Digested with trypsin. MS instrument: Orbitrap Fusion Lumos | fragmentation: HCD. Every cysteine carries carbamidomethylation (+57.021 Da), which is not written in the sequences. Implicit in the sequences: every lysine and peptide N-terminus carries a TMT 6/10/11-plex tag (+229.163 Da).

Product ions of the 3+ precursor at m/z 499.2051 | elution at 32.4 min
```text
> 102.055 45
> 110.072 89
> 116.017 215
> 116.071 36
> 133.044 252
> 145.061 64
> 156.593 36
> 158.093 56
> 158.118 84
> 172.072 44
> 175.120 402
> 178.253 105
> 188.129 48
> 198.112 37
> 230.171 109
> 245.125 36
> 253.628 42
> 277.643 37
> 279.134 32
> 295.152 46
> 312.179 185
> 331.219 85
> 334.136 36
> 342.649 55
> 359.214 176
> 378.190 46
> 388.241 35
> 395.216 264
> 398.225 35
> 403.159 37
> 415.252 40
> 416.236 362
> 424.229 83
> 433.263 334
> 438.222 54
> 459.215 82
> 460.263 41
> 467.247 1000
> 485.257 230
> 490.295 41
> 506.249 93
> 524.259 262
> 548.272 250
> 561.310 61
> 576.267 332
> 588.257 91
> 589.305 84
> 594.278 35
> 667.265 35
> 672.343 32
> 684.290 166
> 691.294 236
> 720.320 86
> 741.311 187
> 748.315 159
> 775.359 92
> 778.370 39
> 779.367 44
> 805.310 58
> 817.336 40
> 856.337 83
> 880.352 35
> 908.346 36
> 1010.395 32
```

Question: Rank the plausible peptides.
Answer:
* EGCN(+0.98)GCEM(+15.99)HR - 0.99

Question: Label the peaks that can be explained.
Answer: 175.120 = y1; 416.236 = b2; 576.267 = b3; 395.216 = y3-CH4SO; 524.259 = y4-CH4SO; 133.044 = Imm-C(cam); 548.272 = a3; 691.294 = b4; 741.311 = y6-CH4SO; 312.179 = y2; 359.214 = b1; 684.290 = y5-CH4SO; 748.315 = b5; 230.171 = whole tag; 588.257 = y4; 110.072 = Imm-H; 720.320 = a5; 331.219 = a1; 856.337 = y7-CH4SO; 459.215 = y3; 805.310 = y6; 158.093 = y1-NH3; 295.152 = y2-NH3; 102.055 = Imm-E; 403.159 = y6²⁺; 156.593 = y2²⁺; 908.346 = b6; 398.225 = b2-H2O; 880.352 = a6; 388.241 = a2

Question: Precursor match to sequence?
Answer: Using the theoretical m/z of 499.2024, one obtains an error of +5.5 ppm.

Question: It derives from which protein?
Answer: Hydrogenase large subunit domain protein (Dhaf_0996, B8FYG9), residues 77 to 86.

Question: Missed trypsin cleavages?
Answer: Count: 0.